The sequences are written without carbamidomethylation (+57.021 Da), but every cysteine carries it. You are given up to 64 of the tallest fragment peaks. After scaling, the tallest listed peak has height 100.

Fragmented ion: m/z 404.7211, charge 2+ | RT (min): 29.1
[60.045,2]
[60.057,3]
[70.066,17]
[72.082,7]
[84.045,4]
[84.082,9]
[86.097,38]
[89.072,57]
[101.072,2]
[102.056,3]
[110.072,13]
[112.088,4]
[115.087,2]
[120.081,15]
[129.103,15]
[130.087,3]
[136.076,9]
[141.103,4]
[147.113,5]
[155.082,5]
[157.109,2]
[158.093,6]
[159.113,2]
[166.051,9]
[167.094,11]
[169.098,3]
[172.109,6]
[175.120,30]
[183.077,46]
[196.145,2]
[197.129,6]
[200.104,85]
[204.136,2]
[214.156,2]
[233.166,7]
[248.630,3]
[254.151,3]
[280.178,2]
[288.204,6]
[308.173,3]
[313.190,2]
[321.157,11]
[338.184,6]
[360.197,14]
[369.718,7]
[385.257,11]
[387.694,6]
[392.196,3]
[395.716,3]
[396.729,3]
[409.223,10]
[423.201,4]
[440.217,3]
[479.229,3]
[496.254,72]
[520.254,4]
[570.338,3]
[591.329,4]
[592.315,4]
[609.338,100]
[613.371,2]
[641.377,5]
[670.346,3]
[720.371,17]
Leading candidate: AQISAYR
Certainty: highly likely, 95%
Chemical formula: C35H57N11O11
Monoisotopic mass: 807.4239 Da
Error: +4.6 ppm
Backbone bonds with an ion: 5 of 6
Protein match: Caspase-8 (CASP8, Q14790)
Order not fixed by the main ion series: A1-Q2
Peak annotations: 609.338 y5; 200.104 b2; 496.254 y4; 183.077 b2-NH3; 86.097 Imm-L/I; 175.120 y1; 720.371 y6-NH3; 360.197 y6-H2O^2; 321.157 y2-NH3; 409.223 y3; 136.076 Imm-Y; 172.109 a2; 338.184 y2; 158.093 y1-NH3; 592.315 y5-NH3; 591.329 y5-H2O; 84.045 Imm-Q-NH3; 112.088 Imm-R-NH3; 395.716 precursor-H2O^2; 392.196 y3-NH3; 479.229 y4-NH3; 248.630 y4^2; 101.072 Imm-Q; 313.190 b3; 157.109 y1-H2O; 60.045 Imm-S

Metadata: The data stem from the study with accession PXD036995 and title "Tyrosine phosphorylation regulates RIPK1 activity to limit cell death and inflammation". The biological material was derived from Homo sapiens. Conditions of this sample: strain: HEK293T; material: cells; genotype: overexpression of Flag-tagged human RIPK1; treatment: anti-Flag pull-down of Flag-RIPK1; extract: anti-Flag immunoprecipitate, in-gel tryptic digest. Proteins were subjected to digestion with trypsin. Run on Orbitrap Fusion, fragmented with HCD.